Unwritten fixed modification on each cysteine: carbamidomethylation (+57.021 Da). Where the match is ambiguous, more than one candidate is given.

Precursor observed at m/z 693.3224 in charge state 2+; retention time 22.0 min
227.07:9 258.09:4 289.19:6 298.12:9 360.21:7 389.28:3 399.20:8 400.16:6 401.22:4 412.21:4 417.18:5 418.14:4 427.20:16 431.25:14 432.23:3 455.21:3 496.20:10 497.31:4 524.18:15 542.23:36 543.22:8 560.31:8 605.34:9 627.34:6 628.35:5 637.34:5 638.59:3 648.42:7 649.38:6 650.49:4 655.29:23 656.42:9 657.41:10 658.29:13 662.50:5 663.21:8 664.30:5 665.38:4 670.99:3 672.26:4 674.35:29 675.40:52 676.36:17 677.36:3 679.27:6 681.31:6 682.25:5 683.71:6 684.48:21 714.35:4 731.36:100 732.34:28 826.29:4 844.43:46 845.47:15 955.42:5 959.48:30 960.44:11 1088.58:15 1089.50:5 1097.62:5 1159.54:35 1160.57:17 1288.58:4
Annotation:
y3	289.19
y4	360.21
y5	431.25
y6	560.31
y7	674.35
y8	731.36
y9	844.43
y10	959.48
y11	1088.58
y12	1159.54
y13	1288.58
b2	227.07
b3	298.12
b4	427.20
b5	542.23
b6	655.29
b8	826.29
b9	955.42
b11	1097.62
y7-NH3	657.41
y8-NH3	714.35
b5-H2O	524.18
b6-H2O	637.34
a4	399.20
a6	627.34
parent-H2O²⁺	684.48
y5 isotope	432.23
b6 isotope	656.42
y8 isotope	732.34
y9 isotope	845.47
y10 isotope	960.44
y11 isotope	1089.50
y12 isotope	1160.57
Ranked matches:
  PEAEDIGNEAAGGR [secure, 99%]
PTMs: none; Monoisotopic mass: 1384.6219 Da; Measured neutral mass: 1384.630 Da; Termini: one end was not made by the enzyme; Order not fixed by the main ion series: G12-R14

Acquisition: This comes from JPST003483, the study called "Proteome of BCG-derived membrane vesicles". The sample was prepared from Mycobacterium tuberculosis variant bovis BCG. Enzymatic digestion was performed using trypsin. Spectrometer: LTQ Orbitrap Velos Pro. The fragment scans are low resolution (about ±0.5 m/z).